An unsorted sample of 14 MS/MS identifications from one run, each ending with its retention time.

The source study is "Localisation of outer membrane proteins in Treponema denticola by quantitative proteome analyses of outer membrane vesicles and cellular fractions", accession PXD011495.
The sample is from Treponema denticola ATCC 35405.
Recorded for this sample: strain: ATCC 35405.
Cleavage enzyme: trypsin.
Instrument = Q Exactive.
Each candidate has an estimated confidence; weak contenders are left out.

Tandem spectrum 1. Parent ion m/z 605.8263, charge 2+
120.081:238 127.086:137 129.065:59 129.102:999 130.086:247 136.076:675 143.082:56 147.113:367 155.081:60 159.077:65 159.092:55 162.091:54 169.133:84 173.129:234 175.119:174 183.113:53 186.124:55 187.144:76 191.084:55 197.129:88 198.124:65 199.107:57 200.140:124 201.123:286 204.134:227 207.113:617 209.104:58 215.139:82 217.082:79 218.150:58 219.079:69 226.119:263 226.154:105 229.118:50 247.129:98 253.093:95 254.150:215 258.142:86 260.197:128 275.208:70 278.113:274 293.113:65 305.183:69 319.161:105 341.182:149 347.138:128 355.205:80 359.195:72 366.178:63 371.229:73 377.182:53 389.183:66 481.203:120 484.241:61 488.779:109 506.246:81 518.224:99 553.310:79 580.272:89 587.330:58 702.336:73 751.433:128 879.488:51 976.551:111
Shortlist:
* SFPQYELAKK (0.99)
Fragment matches: 147.113: y1 | 275.208: y2 | 751.433: y6 | 879.488: y7 | 976.551: y8 | 488.779: y8(2+) | 129.102: y1-H2O | 130.086: y1-NH3 | 553.310: y9-H2O(2+) | 207.113: a2 | 389.183: int PQY | 518.224: int PQYE | 120.081: F immonium | 136.076: Y immonium
Retention time: 40.3 min

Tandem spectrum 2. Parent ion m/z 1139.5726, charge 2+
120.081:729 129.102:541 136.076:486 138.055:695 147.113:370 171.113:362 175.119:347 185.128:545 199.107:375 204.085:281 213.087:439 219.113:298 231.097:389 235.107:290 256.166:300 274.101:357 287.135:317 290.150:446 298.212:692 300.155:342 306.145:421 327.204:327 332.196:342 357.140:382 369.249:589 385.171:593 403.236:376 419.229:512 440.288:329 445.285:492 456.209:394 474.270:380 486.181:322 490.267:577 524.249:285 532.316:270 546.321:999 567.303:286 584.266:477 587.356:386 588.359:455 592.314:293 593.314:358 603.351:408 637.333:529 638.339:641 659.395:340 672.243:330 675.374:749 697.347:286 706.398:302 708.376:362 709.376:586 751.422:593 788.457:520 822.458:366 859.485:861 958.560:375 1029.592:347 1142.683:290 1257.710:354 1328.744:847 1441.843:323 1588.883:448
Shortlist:
* SGETEDAFIADLAVALETGQIK (0.99)
Fragment matches: 147.113: y1 | 445.285: y4 | 546.321: y5 | 675.374: y6 | 788.457: y7 | 859.485: y8 | 958.560: y9 | 1029.592: y10 | 1142.683: y11 | 1257.710: y12 | 1328.744: y13 | 1441.843: y14 | 1588.883: y15 | 274.101: b3 | 129.102: y1-H2O | 357.140: b4-H2O | 486.181: b5-H2O | 672.243: b7-H2O | 287.135: int TGQ | 300.155: int IAD | 332.196: int AFI | 403.236: int AFIA | 120.081: F immonium
Retention time: 81.9 min

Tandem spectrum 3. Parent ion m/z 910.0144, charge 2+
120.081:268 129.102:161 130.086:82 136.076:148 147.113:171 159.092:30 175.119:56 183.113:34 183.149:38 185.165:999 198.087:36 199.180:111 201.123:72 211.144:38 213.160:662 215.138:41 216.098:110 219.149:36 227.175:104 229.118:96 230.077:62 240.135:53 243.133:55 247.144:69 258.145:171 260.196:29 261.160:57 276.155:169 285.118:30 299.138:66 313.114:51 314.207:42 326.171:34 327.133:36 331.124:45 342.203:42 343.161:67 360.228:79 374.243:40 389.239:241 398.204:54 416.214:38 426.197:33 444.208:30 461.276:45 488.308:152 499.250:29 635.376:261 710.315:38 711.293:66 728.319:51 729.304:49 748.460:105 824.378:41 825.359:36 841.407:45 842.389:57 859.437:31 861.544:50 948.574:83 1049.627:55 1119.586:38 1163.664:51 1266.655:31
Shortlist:
* VIIDNTNTSLIFVIEK (0.99)
Fragment matches: 147.113: y1 | 276.155: y2 | 389.239: y3 | 488.308: y4 | 635.376: y5 | 748.460: y6 | 861.544: y7 | 948.574: y8 | 1049.627: y9 | 1163.664: y10 | 213.160: b2 | 129.102: y1-H2O | 130.086: y1-NH3 | 258.145: y2-H2O | 185.165: a2 | 183.113: int SL-H2O | 198.087: int NT-H2O | 199.180: int II-CO | 201.123: int SL | 215.138: int IE-CO | 216.098: int NT | 219.149: int FV-CO | 227.175: int II | 229.118: int ID | 230.077: int DN | 243.133: int IE | 247.144: int FV | 261.160: int IF | 313.114: int DNT-H2O | 314.207: int SLI | 331.124: int DNT | 342.203: int IID | 343.161: int IDN | 360.228: int IFV | 374.243: int LIF | 416.214: int NTSL | 444.208: int IDNT | 461.276: int SLIF | 120.081: F immonium
Retention time: 78.0 min

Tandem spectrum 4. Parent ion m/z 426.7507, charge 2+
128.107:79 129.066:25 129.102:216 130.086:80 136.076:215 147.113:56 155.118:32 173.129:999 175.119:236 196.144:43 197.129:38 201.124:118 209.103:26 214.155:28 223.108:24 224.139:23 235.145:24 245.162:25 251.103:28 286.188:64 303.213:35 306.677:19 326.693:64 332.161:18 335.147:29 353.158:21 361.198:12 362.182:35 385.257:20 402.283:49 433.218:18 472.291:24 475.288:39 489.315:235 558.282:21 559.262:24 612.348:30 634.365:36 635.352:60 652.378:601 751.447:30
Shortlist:
* TVYSVKR (0.99)
Fragment matches: 175.119: y1 | 303.213: y2 | 402.283: y3 | 489.315: y4 | 245.162: y4(2+) | 652.378: y5 | 326.693: y5(2+) | 751.447: y6 | 201.124: b2 | 286.188: y2-NH3 | 385.257: y3-NH3 | 472.291: y4-NH3 | 634.365: y5-H2O | 635.352: y5-NH3 | 173.129: a2 | 223.108: int YS-CO | 251.103: int YS | 136.076: Y immonium
Retention time: 23.0 min

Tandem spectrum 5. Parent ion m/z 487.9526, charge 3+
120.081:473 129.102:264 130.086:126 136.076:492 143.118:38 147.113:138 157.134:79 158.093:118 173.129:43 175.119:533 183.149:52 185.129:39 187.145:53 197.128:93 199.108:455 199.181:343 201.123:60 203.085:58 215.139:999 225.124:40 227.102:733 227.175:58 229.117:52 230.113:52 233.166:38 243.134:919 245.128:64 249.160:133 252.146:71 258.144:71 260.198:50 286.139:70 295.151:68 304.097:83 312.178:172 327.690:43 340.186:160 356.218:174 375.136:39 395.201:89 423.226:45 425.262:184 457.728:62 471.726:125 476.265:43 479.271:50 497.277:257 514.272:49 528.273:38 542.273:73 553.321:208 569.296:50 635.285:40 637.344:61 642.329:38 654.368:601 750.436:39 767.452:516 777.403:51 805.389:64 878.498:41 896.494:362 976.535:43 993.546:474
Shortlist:
* LEIIPEITQIHR (0.99)
Fragment matches: 175.119: y1 | 312.178: y2 | 425.262: y3 | 553.321: y4 | 654.368: y5 | 327.690: y5(2+) | 767.452: y6 | 896.494: y7 | 993.546: y8 | 497.277: y8(2+) | 243.134: b2 | 356.218: b3 | 158.093: y1-NH3 | 295.151: y2-NH3 | 637.344: y5-NH3 | 225.124: b2-H2O | 215.139: a2 | 199.108: int PE-CO | 199.181: int II-CO | 227.102: int PE | 227.175: int II | 230.113: int TQ | 340.186: int IPE | 569.296: int PEITQ
Retention time: 71.2 min

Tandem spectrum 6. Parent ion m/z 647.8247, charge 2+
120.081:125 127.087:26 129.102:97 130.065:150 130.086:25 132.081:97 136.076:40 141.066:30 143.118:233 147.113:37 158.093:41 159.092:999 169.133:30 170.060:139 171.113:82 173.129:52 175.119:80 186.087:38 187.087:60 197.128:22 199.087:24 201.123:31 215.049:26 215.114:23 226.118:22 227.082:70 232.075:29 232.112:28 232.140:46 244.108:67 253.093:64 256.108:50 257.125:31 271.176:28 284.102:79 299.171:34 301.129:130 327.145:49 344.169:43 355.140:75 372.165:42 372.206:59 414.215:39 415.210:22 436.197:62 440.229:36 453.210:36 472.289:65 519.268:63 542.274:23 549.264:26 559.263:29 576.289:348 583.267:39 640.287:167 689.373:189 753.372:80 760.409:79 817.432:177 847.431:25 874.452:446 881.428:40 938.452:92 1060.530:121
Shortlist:
* AVWGGALGFGM(+15.99)GR (0.99)
Fragment matches: 175.119: y1 | 232.140: y2 | 436.197: y4 | 583.267: y5 | 640.287: y6 | 753.372: y7 | 881.428: y9 | 938.452: y10 | 171.113: b2 | 414.215: b4 | 542.274: b6 | 158.093: y1-NH3 | 215.114: y2-NH3 | 519.268: y5-CH4SO | 576.289: y6-CH4SO | 689.373: y7-CH4SO | 760.409: y8-CH4SO | 817.432: y9-CH4SO | 874.452: y10-CH4SO | 1060.530: y11-CH4SO | 143.118: a2 | 186.087: int GGA | 299.171: int GGAL | 301.129: int WGG | 372.165: int WGGA | 120.081: F immonium | 159.092: W immonium
Retention time: 68.5 min

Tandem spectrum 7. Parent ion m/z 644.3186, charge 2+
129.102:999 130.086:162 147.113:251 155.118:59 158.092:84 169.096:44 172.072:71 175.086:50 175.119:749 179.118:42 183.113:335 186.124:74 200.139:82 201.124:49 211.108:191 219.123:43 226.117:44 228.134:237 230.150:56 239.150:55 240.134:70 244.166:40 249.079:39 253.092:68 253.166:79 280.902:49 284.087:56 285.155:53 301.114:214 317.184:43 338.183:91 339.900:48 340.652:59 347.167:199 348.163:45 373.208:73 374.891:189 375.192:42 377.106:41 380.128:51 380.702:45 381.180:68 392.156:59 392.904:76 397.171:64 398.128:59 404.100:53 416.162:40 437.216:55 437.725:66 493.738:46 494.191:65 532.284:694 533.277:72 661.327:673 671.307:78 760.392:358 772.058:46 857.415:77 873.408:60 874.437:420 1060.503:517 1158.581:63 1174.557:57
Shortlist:
* LNGENVEGKGDR (0.99)
Fragment matches: 175.119: y1 | 347.167: y3 | 532.284: y5 | 661.327: y6 | 760.392: y7 | 380.702: y7(2+) | 874.437: y8 | 437.725: y8(2+) | 1060.503: y10 | 228.134: b2 | 285.155: b3 | 158.092: y1-NH3 | 857.415: y8-NH3 | 211.108: b2-NH3 | 397.171: b4-NH3 | 200.139: a2 | 172.072: int NG | 186.124: int GK | 301.114: int NGE
Retention time: 20.9 min

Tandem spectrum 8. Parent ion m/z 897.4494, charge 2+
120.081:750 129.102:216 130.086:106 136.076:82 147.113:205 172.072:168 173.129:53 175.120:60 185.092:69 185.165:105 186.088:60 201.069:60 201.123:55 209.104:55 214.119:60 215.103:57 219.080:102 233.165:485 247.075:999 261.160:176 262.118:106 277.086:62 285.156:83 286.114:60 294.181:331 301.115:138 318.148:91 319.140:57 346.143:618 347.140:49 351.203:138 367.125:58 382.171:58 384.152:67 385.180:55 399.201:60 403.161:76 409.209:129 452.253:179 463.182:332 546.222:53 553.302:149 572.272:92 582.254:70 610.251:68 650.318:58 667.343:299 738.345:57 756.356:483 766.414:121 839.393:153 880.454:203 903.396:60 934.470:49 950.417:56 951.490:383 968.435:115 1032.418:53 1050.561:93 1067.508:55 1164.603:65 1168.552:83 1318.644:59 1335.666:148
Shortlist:
* MDVIGNNVANVNTTGFK (0.99)
Fragment matches: 147.113: y1 | 294.181: y2 | 351.203: y3 | 452.253: y4 | 553.302: y5 | 667.343: y6 | 766.414: y7 | 880.454: y8 | 951.490: y9 | 1050.561: y10 | 1164.603: y11 | 1335.666: y13 | 247.075: b2 | 346.143: b3 | 129.102: y1-H2O | 130.086: y1-NH3 | 650.318: y6-NH3 | 934.470: y9-NH3 | 1318.644: y13-NH3 | 219.080: a2 | 318.148: a3 | 172.072: int GN | 186.088: int AN | 214.119: int NV | 215.103: int DV | 285.156: int IGN | 286.114: int GNN | 385.180: int GNNV | 399.201: int IGNN | 120.081: F immonium
Further peaks fit a co-eluting peptide: LFNGETVEM(+15.99)PSYDFK, charge 2, m/z 896.91; its peaks: 261.160: b2 | 409.209: y3 | 572.272: y4 | 756.356: y6 | 903.396: y7
Retention time: 64.8 min

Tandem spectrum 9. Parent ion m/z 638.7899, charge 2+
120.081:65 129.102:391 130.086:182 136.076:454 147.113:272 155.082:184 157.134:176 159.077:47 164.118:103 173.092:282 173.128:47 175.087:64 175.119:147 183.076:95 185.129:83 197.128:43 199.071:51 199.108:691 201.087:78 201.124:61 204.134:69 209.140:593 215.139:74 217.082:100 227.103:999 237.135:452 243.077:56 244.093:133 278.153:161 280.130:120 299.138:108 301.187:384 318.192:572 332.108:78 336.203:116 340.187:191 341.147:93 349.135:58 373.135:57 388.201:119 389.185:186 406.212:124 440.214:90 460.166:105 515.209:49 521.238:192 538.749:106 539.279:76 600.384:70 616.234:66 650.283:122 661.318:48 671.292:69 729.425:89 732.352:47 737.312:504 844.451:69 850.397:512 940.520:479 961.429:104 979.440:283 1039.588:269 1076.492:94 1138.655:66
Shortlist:
* EAPELSEDQMK (0.99)
Fragment matches: 147.113: y1 | 278.153: y2 | 406.212: y3 | 521.238: y4 | 650.283: y5 | 737.312: y6 | 850.397: y7 | 979.440: y8 | 1076.492: y9 | 538.749: y9(2+) | 201.087: b2 | 129.102: y1-H2O | 130.086: y1-NH3 | 388.201: y3-H2O | 389.185: y3-NH3 | 961.429: y8-H2O | 183.076: b2-H2O | 280.130: b3-H2O | 173.092: a2 | 332.108: int SED | 340.187: int PEL | 373.135: int EDQ | 460.166: int SEDQ | 671.292: int PELSED
Retention time: 38.0 min

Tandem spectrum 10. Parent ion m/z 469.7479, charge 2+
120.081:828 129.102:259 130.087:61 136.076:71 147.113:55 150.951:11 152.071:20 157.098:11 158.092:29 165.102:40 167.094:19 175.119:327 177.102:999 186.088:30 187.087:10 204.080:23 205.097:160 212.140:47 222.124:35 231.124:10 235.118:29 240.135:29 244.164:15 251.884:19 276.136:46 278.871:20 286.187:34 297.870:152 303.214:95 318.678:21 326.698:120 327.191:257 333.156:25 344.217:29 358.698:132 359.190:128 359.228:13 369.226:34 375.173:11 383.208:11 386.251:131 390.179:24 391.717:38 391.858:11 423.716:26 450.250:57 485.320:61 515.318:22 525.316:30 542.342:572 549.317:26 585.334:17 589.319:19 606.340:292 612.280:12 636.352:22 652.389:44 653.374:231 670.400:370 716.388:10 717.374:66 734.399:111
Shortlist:
* GFQGVM(+15.99)KR (0.99)
Fragment matches: 175.119: y1 | 303.214: y2 | 450.250: y3 | 549.317: y4 | 606.340: y5 | 734.399: y6 | 205.097: b2 | 333.156: b3 | 390.179: b4 | 158.092: y1-NH3 | 286.187: y2-NH3 | 386.251: y3-CH4SO | 485.320: y4-CH4SO | 542.342: y5-CH4SO | 589.319: y5-NH3 | 670.400: y6-CH4SO | 717.374: y6-NH3 | 359.190: y6-NH3(2+) | 187.087: b2-H2O | 177.102: a2 | 129.102: int GV-CO | 157.098: int GV | 186.088: int QG | 276.136: int FQ | 120.081: F immonium
Retention time: 22.1 min

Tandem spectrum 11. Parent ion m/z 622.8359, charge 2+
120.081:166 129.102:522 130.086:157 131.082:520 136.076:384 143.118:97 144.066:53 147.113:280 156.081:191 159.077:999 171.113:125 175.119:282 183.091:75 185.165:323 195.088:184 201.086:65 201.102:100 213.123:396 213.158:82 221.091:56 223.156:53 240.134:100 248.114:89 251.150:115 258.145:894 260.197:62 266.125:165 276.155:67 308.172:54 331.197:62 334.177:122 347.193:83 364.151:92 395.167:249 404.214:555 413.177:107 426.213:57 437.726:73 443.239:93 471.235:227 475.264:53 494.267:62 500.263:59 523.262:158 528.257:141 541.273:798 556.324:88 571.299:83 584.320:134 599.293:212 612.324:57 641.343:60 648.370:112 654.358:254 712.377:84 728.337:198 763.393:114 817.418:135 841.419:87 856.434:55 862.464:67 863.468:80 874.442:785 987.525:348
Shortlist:
* SAVIGYIHGAEK (0.99)
Fragment matches: 147.113: y1 | 276.155: y2 | 347.193: y3 | 404.214: y4 | 541.273: y5 | 654.358: y6 | 817.418: y7 | 874.442: y8 | 437.726: y8(2+) | 987.525: y9 | 494.267: y9(2+) | 159.077: b2 | 258.145: b3 | 129.102: y1-H2O | 130.086: y1-NH3 | 523.262: y5-H2O | 856.434: y8-H2O | 240.134: b3-H2O | 131.082: a2 | 143.118: int AV-CO | 171.113: int AV | 185.165: int VI-CO | 195.088: int HG | 201.086: int AE | 213.158: int VI | 221.091: int GY | 223.156: int IH-CO | 251.150: int IH | 266.125: int HGA | 308.172: int IHG | 334.177: int IGY | 395.167: int HGAE | 471.235: int GYIH | 136.076: Y immonium
Retention time: 41.1 min

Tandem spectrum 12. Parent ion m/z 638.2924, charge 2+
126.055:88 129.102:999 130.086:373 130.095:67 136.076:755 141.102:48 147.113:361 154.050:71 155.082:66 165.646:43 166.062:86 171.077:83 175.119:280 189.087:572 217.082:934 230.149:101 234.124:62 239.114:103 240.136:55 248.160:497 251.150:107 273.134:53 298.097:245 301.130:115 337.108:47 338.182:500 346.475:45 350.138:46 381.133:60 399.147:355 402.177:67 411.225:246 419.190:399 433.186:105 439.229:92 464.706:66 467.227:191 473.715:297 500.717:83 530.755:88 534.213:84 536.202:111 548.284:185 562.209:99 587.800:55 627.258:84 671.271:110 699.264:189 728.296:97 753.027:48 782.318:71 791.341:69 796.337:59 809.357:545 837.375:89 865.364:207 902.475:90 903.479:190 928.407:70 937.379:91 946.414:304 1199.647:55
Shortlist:
* SEIHC(+57.02)THYTK (0.99)
Fragment matches: 147.113: y1 | 248.160: y2 | 411.225: y3 | 548.284: y4 | 809.357: y6 | 946.414: y7 | 473.715: y7(2+) | 217.082: b2 | 467.227: b4 | 627.258: b5 | 728.296: b6 | 865.364: b7 | 433.186: b7(2+) | 129.102: y1-H2O | 130.086: y1-NH3 | 230.149: y2-H2O | 928.407: y7-H2O | 464.706: y7-H2O(2+) | 189.087: a2 | 439.229: a4 | 239.114: int TH | 251.150: int IH | 273.134: int HY-CO | 298.097: int HC(+57.02) | 301.130: int HY | 381.133: int HC(+57.02)T-H2O | 399.147: int HC(+57.02)T | 402.177: int THY | 536.202: int HC(+57.02)TH | 562.209: int C(+57.02)THY | 136.076: Y immonium
Retention time: 20.1 min

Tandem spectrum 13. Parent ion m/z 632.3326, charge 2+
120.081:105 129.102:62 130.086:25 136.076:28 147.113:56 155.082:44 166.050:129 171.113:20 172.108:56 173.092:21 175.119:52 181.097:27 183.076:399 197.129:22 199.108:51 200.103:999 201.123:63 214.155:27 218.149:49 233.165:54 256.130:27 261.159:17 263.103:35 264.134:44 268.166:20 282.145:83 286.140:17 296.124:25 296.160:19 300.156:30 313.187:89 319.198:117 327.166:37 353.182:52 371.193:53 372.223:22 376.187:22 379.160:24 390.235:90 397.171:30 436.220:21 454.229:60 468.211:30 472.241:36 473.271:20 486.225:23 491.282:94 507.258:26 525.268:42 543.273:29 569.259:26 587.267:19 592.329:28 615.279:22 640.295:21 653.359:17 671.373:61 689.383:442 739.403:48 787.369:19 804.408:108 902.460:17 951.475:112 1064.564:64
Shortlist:
* AQIFDPTTATAK (0.99)
Fragment matches: 147.113: y1 | 218.149: y2 | 319.198: y3 | 390.235: y4 | 491.282: y5 | 592.329: y6 | 689.383: y7 | 804.408: y8 | 951.475: y9 | 1064.564: y10 | 200.103: b2 | 313.187: b3 | 129.102: y1-H2O | 130.086: y1-NH3 | 201.123: y2-NH3 | 372.223: y4-H2O | 473.271: y5-H2O | 671.373: y7-H2O | 183.076: b2-NH3 | 296.160: b3-NH3 | 172.108: a2 | 155.082: int TA-H2O | 171.113: int PT-CO | 173.092: int TA | 181.097: int PT-H2O | 199.108: int PT | 233.165: int IF-CO | 261.159: int IF | 263.103: int FD | 282.145: int PTT-H2O | 300.156: int PTT | 371.193: int PTTA | 376.187: int IFD | 472.241: int PTTAT | 543.273: int PTTATA | 120.081: F immonium
Retention time: 49.2 min

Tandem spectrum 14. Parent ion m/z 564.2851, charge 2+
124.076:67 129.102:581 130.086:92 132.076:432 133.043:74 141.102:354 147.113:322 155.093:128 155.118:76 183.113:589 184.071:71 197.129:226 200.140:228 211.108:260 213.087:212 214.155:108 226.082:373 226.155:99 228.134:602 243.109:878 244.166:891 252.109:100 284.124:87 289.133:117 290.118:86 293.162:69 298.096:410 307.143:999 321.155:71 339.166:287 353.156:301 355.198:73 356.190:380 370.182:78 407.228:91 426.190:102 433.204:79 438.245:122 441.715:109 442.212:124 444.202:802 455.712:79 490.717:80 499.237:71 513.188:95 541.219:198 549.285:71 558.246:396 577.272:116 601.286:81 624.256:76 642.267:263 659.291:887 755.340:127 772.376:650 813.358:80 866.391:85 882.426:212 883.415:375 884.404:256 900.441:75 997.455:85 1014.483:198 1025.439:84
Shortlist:
* INQLTNHC(+57.02)K (0.99)
Fragment matches: 147.113: y1 | 307.143: y2 | 444.202: y3 | 558.246: y4 | 659.291: y5 | 772.376: y6 | 900.441: y7 | 1014.483: y8 | 228.134: b2 | 356.190: b3 | 129.102: y1-H2O | 130.086: y1-NH3 | 289.133: y2-H2O | 290.118: y2-NH3 | 426.190: y3-H2O | 541.219: y4-NH3 | 642.267: y5-NH3 | 755.340: y6-NH3 | 882.426: y7-H2O | 883.415: y7-NH3 | 441.715: y7-H2O(2+) | 442.212: y7-NH3(2+) | 997.455: y8-NH3 | 499.237: y8-NH3(2+) | 211.108: b2-NH3 | 339.166: b3-NH3 | 200.140: a2 | 243.109: int NQ | 252.109: int NH | 298.096: int HC(+57.02) | 353.156: int TNH | 513.188: int TNHC(+57.02) | 133.043: C(cam) immonium
Retention time: 21.2 min